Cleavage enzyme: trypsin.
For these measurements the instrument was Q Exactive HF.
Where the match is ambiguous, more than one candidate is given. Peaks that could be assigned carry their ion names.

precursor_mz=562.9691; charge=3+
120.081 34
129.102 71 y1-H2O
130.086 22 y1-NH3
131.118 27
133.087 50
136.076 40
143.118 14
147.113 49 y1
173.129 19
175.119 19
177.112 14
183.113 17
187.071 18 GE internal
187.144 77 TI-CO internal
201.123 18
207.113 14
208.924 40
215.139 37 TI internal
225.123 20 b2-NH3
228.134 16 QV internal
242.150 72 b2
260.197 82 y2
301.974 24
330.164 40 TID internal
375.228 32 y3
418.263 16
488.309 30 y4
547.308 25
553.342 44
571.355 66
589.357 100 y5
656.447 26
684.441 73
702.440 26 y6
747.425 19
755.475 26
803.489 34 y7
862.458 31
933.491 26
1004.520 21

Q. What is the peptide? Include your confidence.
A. IQVGANDGETITIDLK, secure, 99%

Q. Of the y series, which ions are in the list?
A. y1, y2, y3, y4, y5, y6 and y7.